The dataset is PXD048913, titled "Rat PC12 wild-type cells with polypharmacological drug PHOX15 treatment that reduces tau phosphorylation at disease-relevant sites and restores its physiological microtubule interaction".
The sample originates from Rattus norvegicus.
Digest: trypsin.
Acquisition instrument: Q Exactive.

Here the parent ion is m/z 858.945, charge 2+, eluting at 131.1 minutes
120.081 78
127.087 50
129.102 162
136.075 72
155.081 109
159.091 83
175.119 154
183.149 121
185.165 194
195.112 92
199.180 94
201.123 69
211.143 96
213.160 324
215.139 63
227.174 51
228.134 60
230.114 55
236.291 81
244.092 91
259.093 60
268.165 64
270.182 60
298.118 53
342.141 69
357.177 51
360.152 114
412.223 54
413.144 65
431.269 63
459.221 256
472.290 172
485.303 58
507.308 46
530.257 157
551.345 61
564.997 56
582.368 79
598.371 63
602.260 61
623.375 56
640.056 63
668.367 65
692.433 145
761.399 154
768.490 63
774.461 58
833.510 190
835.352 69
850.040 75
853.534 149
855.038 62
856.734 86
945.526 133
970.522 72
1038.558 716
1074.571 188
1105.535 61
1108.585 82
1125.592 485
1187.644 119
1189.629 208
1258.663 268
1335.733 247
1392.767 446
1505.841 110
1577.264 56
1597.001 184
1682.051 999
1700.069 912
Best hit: (carb)-STQVALEALSAMPTVR
How sure: fair
Other contenders: nothing close
Observed mass: 1715.875 Da
Interpreted peaks:
y1: 175.12
b3-H2O: 342.14
b3: 360.15
b4: 459.22
y4: 472.29
b5: 530.26
y7: 761.40
y9: 945.53
y10: 1074.57
y11: 1187.64